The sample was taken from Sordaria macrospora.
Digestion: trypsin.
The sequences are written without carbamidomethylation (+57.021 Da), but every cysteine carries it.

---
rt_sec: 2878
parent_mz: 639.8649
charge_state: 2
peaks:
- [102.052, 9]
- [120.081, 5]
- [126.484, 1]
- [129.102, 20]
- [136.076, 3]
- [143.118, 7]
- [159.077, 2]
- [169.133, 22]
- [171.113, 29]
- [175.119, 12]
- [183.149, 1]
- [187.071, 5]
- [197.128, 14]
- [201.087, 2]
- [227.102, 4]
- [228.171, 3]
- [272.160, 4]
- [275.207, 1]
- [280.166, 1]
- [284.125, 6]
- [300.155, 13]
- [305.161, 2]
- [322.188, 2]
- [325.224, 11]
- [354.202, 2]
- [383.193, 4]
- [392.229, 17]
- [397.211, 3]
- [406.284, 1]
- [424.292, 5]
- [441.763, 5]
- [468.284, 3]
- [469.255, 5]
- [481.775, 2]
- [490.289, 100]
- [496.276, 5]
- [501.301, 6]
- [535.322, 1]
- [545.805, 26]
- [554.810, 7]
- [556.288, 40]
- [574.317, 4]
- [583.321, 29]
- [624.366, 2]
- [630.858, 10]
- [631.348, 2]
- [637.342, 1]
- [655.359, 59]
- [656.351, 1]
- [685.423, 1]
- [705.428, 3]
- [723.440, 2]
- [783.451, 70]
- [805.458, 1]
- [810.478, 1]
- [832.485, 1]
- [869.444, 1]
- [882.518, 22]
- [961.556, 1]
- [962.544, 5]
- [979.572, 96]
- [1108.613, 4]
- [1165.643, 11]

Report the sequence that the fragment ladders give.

A precursor at m/z 639.8649 with charge 2+ means a neutral mass of 1277.715 Da.

y-ion series, C-terminus onward, starting at 19.018 (water plus a proton):
y1 175.119: +156.101 = R
y2 322.188: +147.069 = F
y3 469.255: +147.067 = F
y4 556.288: +87.033 = S
y5 655.359: +99.071 = V
y6 783.451: +128.092 = K
y7 882.518: +99.067 = V
y8 979.572: +97.054 = P
y9 1108.613: +129.041 = E
y10 1165.643: +57.030 = G
The gap from the last y ion to the whole peptide (MH+) is 113.08, which corresponds to L/I

b ions in order from the N-terminus, measured from a proton (1.007):
b2 171.113: +170.106 = a gap, perhaps A + V, or G + L/I
b3 300.155: +129.042 = E
b4 397.211: +97.056 = P
b5 496.276: +99.065 = V
b6 624.366: +128.090 = K
b7 723.440: +99.074 = V
b8 810.478: +87.038 = S
Subtract the last b ion from the whole peptide (MH+, less water): 450.23 = a gap that this step does not resolve

The peptide matched here is IGEPVKVSFFR; its mass is calculated as 1277.713 Da. Telling L from I takes more than these masses.

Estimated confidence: 99%
Peak labels: y8 2+ at 490.29 | y8 at 979.57 | y6 at 783.45 | y5 at 655.36 | y4 at 556.29 | y10 2+ at 583.32 | b2 at 171.11 | y9-H2O 2+ at 545.81 | PV-CO internal at 169.13 | y7 at 882.52 | y6 2+ at 392.23 | PV internal at 197.13 | b3 at 300.16 | y1 at 175.12 | y10 at 1165.64 | PVK internal at 325.22 | parent-H2O 2+ at 630.86 | y9 2+ at 554.81 | a2 at 143.12 | GEP internal at 284.13 | y8-NH3 at 962.54 | GE internal at 187.07 | PVKV internal at 424.29 | y3 at 469.26 | b5 at 496.28 | immonium F at 120.08 | y7 2+ at 441.76 | a3 at 272.16 | EP internal at 227.10 | y9 at 1108.61 | y10-H2O 2+ at 574.32 | GEPV internal at 383.19 | b4 at 397.21 | a5 at 468.28 | VK internal at 228.17 | b7-H2O at 705.43 | y2 at 322.19 | b7 at 723.44 | GE-CO internal at 159.08 | y8-NH3 2+ at 481.78 | y2-NH3 at 305.16 | b6 at 624.37 | parent-NH3 2+ at 631.35 | y8-H2O at 961.56 | y5-H2O at 637.34 | b8 at 810.48